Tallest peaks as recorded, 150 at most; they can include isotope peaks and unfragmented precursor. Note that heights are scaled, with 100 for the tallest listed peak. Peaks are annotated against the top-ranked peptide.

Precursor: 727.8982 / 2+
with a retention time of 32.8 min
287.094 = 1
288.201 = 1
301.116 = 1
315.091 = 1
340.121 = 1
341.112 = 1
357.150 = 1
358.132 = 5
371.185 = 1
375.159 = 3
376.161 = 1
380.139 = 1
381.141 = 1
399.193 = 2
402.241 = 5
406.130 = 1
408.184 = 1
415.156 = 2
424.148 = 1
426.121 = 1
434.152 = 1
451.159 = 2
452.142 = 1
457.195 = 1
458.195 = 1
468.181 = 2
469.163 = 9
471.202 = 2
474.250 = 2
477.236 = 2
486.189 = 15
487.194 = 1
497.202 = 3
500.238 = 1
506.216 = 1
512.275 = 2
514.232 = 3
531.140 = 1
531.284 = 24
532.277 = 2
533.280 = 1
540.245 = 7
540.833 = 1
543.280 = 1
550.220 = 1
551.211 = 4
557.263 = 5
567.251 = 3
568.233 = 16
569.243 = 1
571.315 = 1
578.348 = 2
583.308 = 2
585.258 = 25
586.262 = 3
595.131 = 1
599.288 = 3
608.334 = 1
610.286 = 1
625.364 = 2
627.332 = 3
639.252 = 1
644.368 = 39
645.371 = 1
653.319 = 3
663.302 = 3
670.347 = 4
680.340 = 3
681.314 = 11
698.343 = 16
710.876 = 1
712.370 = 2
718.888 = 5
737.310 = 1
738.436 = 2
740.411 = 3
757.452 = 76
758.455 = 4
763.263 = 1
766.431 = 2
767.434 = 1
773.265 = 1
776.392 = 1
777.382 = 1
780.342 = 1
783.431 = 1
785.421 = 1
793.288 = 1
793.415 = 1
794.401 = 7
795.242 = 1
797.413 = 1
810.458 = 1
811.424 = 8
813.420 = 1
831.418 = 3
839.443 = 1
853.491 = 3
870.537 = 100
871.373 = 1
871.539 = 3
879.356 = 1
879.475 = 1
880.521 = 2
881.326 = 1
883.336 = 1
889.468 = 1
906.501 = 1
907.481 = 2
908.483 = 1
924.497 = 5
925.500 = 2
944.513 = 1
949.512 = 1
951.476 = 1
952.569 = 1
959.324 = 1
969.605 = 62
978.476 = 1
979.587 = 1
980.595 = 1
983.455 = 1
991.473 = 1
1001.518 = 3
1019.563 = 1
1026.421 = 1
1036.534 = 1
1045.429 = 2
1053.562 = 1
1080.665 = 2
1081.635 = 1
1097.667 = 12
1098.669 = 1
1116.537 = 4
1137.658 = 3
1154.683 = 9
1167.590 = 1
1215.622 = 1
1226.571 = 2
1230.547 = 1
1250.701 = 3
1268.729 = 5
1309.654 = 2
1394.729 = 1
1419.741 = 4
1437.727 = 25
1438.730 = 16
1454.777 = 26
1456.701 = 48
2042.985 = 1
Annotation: y_2 +LR (288.20) | y_3 +N (402.24) | y_4 +E (531.28) | y_5 +L (644.37) | y_6 +L (757.45) | y_7 +I (870.54) | y_8 +V (969.61) | y_9 +Q (1097.67) | y_10 +G (1154.68) | y_11 +N (1268.73) | b_3 +ADN (301.12) | b_4 +G (358.13) | b_5 +Q (486.19) | b_6 +V (585.26) | b_7 +I (698.34) | b_8 +L (811.42) | b_9 +L (924.50) | b_10 +E (1053.56) | b_11 +N (1167.59) | y_5-17 (627.33) | y_8-17 (952.57) | y_10-17 (1137.66) | y_11-18 (1250.70) | b_4-18 (340.12) | b_4-17 (341.11) | b_5-18 (468.18) | b_5-17 (469.16) | b_6-18 (567.25) | b_6-17 (568.23) | b_7-18 (680.34) | b_7-17 (681.31) | b_8-18 (793.42) | b_8-17 (794.40) | b_9-18 (906.50) | b_9-17 (907.48) | b_10-17 (1036.53) | a_5 (458.20) | a_6 (557.26) | a_7 (670.35) | a_8 (783.43) | parent-18^2 (718.89) | internal-NGQV (399.19) | internal-DNGQ (415.16) | b_5 M+1 (487.19) | b_6 M+1 (586.26) | y_5 M+1 (645.37) | y_6 M+1 (758.46) | y_7 M+1 (871.54) | b_9-17 M+1 (908.48) | b_9 M+1 (925.50) | y_9 M+1 (1098.67)
Proposed sequence: ADNGQVILLENLR, 99%
Chemical formula: C62H107N19O21
Calculated mass: 1453.7889 Da
Precursor error: -4.8 ppm
Bond coverage: 10 of 12
Organism: Periconia digitata
Neutral mass: 1453.782 Da
Residues whose order the peaks leave open: A1-D2, L12-R13

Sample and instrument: Sampled organism(s): Periconia digitata. Recorded for this sample: strain: Y3 (CNCM I-4278); material: mycelium. Proteins were cut into peptides with trypsin. Data were collected on timsTOF Pro.